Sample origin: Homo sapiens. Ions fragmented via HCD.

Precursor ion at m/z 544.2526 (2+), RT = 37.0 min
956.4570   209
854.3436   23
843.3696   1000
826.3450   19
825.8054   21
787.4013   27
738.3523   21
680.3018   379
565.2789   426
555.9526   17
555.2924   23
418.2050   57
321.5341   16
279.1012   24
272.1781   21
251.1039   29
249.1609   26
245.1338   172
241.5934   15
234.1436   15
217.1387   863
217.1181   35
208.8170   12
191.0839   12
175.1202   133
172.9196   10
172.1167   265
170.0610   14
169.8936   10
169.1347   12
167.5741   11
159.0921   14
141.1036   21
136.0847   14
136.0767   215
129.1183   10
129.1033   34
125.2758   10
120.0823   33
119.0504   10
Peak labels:
175.1202 → y1
418.2050 → y3
565.2789 → y4
680.3018 → y5
843.3696 → y6
956.4570 → y7
245.1338 → b2
826.3450 → y6-NH3
217.1387 → a2
251.1039 → int. YD-CO
279.1012 → int. YD
120.0823 → Imm-F
136.0767 → Imm-Y
Best hit: MLYDFQDR (confidence 99%)
PTMs: none | Chemical formula: C48H70N12O15S | Mass error: +9.4 ppm | Protein: Putative methyltransferase NSUN7 (NSUN7, Q8NE18) | Observed mass: 1086.491 Da